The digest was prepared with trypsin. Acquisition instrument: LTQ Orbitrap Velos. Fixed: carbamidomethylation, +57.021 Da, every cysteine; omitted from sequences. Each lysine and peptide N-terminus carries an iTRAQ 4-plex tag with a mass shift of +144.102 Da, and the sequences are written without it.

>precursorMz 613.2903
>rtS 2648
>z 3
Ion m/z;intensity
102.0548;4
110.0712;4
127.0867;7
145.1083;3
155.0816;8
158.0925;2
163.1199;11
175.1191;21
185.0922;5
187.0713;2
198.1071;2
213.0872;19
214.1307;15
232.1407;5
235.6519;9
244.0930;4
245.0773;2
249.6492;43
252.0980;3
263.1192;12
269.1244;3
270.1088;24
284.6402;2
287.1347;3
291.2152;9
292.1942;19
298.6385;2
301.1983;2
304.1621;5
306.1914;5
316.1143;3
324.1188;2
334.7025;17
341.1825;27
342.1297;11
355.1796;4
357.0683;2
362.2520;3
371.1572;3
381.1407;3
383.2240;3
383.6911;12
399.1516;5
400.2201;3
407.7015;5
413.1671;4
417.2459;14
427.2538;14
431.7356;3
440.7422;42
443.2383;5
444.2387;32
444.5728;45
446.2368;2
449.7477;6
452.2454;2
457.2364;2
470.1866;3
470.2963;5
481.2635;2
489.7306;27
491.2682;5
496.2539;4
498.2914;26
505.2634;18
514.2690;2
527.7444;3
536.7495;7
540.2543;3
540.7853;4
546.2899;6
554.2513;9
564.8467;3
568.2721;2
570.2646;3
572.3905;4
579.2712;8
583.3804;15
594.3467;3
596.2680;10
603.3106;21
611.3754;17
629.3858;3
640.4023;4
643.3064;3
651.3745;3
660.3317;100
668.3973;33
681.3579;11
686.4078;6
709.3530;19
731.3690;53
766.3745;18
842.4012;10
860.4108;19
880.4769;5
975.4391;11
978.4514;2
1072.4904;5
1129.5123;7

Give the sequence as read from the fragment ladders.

With a charge of 3+, the precursor at m/z 613.2903 amounts to 1836.849 Da as a neutral molecule.

Beginning at water plus a proton (19.018), read the y ions from the C-terminus:
y1 175.1191: +156.1013 = R
y2 304.1621: +129.0430 = E
y3 417.2459: +113.0838 = L/I
y4 546.2899: +129.0440 = E
y5 603.3106: +57.0207 = G
y6 660.3317: +57.0211 = G
y7 731.3690: +71.0373 = A
y8 860.4108: +129.0418 = E
y9 975.4391: +115.0283 = D
y10 1072.4904: +97.0513 = P
y11 1129.5123: +57.0219 = G
Step from the last y ion to MH+: 708.34 = residues left unassigned

b series, read from the N-terminus, beginning at a proton (1.007):
b 596.2680: +595.2607 = residues left unassigned
b 709.3530: +113.0850 = L/I
b 766.3745: +57.0215 = G
b 978.4514: +212.0769 = a gap consistent with D + P

Result: <gap 595.2607>LGPDEAGGELER, incomplete where a mass is shown. L = Leu or Ile.

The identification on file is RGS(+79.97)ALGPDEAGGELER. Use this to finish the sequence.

- (+144.10)-RGS(+79.97)A: calculated 595.260, observed 595.2607
Calculated mass 1836.849 Da; observed 1836.849 Da.

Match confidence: confident
Assigned peaks:
175.1191,y1 +R
304.1621,y2 +E
417.2459,y3 +L
546.2899,y4 +E
603.3106,y5 +G
660.3317,y6 +G
731.3690,y7 +A
860.4108,y8 +E
975.4391,y9 +D
1072.4904,y10 +P
536.7495,y10++
1129.5123,y11 +G
263.1192,b3++ +RGS(+79.97)
596.2680,b4 +A
298.6385,b4++
709.3530,b5 +L
355.1796,b5++
766.3745,b6 +G
383.6911,b6++
978.4514,b8 +PD
489.7306,b8++
554.2513,b9++ +E
158.0925,y1-NH3
287.1347,y2-NH3
400.2201,y3-NH3
643.3064,y6-NH3
842.4012,y8-H2O
527.7444,y10-H2O++
427.2538,b3-H3PO4
214.1307,b3-H3PO4++
498.2914,b4-H3PO4
249.6492,b4-H3PO4++
611.3754,b5-H3PO4
306.1914,b5-H3PO4++
668.3973,b6-H3PO4
334.7025,b6-H3PO4++
383.2240,b7-H3PO4++
880.4769,b8-H3PO4
440.7422,b8-H3PO4++
505.2634,b9-H3PO4++
540.7853,b10-H3PO4++
568.2721,a4
681.3579,a5
127.0867,GP-CO internal
155.0816,GP internal
185.0922,PD-CO internal
187.0713,GE internal
213.0872,PD internal
244.0930,GGE internal
245.0773,DE internal
270.1088,GPD internal
316.1143,DEA internal
324.1188,PDE-H2O internal
342.1297,PDE internal
399.1516,GPDE internal
413.1671,PDEA internal
470.1866,PDEAG internal
102.0548,Imm-E
145.1083,intact tag